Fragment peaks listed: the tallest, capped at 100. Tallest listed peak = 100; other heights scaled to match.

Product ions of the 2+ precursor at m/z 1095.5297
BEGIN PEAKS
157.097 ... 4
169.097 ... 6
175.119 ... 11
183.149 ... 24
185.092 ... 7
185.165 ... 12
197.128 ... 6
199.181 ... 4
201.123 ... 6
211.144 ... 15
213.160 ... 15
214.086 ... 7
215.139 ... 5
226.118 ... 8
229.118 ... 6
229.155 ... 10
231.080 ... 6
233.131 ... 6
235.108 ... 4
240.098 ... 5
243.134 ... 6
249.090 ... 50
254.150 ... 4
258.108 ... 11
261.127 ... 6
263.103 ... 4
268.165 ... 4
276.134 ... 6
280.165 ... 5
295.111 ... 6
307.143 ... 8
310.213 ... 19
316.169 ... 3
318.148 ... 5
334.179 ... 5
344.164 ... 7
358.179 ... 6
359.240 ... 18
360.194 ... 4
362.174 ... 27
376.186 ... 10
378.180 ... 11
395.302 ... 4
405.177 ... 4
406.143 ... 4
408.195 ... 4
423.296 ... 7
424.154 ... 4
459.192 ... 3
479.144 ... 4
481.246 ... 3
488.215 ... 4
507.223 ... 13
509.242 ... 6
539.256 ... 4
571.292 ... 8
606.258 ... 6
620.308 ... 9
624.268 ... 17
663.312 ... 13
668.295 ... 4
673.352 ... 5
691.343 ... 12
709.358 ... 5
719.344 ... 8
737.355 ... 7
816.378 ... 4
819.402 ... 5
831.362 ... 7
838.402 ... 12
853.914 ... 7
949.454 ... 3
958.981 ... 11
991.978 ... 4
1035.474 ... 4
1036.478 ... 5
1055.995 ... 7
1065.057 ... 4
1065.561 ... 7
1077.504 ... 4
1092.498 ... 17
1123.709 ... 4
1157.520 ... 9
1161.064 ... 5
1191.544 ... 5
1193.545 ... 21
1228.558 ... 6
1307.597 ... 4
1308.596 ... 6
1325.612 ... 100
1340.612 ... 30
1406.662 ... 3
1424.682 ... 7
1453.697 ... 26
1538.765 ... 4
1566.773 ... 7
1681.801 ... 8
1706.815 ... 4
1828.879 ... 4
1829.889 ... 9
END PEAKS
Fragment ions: 307.143: y2 +C[Carbamidomethyl]K, 378.180: y3 +A, 507.223: y4 +E, 620.308: y5 +L, 691.343: y6 +A, 819.402: y7 +Q, 1035.474: y9 +SE, 1092.498: y10 +G, 1193.545: y11 +T, 1340.612: y12 +F, 1453.697: y13 +I, 1566.773: y14 +I, 1681.801: y15 +D, 1828.879: y16 +F, 249.090: b2 +M[Oxidation]T, 362.174: b3 +L, 509.242: b4 +F, 624.268: b5 +D, 737.355: b6 +I, 185.092: b2-CH4SO, 231.080: b2-H2O, 344.164: b3-H2O, 606.258: b5-H2O, 673.352: b6-CH4SO, 719.344: b6-H2O, 334.179: a3, 481.246: a4, 709.358: a6, 376.186: int LFD, 1036.478: y9 iso1, 1829.889: y16 iso1
First choice: M[Oxidation]TLFDIIFTGSEQALEAC[Carbamidomethyl]K (0.99)
Formula: C96H152N22O32S2
Mass error: +2.9 ppm
Intensity explained: 39%
Backbone bonds with an ion: 15 of 18
From protein: CO-methylating acetyl-CoA synthase (TEPIRE1_0613, F4LVQ2)
Residues: 1-19
Species: Tepidanaerobacter acetatoxydans

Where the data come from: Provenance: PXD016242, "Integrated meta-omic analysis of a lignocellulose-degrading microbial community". The proteins were cleaved with trypsin. Spectra from Q Exactive, fragmentation method HCD.